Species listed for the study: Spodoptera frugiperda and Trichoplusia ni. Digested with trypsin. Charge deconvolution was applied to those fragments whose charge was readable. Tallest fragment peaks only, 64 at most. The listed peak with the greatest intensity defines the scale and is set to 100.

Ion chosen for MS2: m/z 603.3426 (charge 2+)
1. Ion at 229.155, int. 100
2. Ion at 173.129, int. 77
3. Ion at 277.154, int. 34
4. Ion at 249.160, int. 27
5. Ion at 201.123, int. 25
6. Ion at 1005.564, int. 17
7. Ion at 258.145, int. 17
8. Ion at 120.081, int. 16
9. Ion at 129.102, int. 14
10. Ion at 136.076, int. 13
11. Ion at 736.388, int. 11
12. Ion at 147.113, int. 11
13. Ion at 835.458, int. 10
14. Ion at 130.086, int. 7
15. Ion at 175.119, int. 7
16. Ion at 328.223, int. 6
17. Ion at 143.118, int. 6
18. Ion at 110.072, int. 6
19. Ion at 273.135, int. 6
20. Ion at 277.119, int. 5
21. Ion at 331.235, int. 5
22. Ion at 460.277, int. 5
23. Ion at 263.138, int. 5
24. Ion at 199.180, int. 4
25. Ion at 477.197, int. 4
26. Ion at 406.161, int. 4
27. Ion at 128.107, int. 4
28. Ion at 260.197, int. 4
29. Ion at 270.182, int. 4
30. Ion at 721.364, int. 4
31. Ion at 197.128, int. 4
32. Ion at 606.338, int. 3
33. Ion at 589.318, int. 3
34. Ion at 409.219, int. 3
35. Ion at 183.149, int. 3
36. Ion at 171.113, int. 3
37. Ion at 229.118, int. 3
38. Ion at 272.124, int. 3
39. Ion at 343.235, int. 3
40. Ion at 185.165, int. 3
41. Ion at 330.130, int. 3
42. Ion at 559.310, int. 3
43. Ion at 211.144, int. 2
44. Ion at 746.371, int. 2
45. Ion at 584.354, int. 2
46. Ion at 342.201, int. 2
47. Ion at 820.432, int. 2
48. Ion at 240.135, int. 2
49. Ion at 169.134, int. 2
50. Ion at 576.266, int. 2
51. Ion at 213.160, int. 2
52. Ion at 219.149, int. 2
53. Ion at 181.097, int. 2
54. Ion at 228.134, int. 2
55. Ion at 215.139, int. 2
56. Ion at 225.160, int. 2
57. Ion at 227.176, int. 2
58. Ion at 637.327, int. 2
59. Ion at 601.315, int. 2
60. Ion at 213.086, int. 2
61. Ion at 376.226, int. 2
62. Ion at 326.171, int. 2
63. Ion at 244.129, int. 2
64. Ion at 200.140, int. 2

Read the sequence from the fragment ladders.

Precursor record: m/z 603.3426 | charge 2+ | neutral mass 1204.671 Da.

y series, C-terminal residue first, counted from water plus a proton (19.018):
y1 147.113: +128.095 = K
y2 260.197: +113.084 = L/I
y3 331.235: +71.038 = A
y4 460.277: +129.042 = E
y5 589.318: +129.041 = E
y6 736.388: +147.070 = F
y7 835.458: +99.070 = V
y9 1005.564: +170.106 = possibly A + V, or G + L/I
Remaining mass between the last y ion and MH+: 200.11 = possibly L/I + S, or T + V

b series, N-terminal end first, starting from the mass of a proton (1.007):
b2 201.123: +200.116 = possibly L/I + S, or T + V
b3 258.145: +57.022 = G

Between the cleavages of b 258.145 and y 835.458, by the precursor mass: 113.08 = L/I

These steps get as far as (200.116 Da)GLVFEEALK, leaving the gaps open. Mass does not tell L from I, so L stands for either.

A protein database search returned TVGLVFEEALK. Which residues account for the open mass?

- TV: calculated 200.116, observed 200.116
The whole peptide comes to 1204.670 Da, against 1204.671 measured.

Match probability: 99%
Annotated peaks:
* 120.081 = F immonium
* 129.102 = y1-18
* 130.086 = y1-17
* 147.113 = y1
* 173.129 = a2
* 201.123 = b2
* 240.135 = b3-18
* 258.145 = b3
* 260.197 = y2
* 270.182 = int VGL
* 330.130 = int EEA
* 331.235 = y3
* 406.161 = int FEE
* 460.277 = y4
* 477.197 = int FEEA
* 589.318 = y5
* 736.388 = y6
* 835.458 = y7
* 1005.564 = y9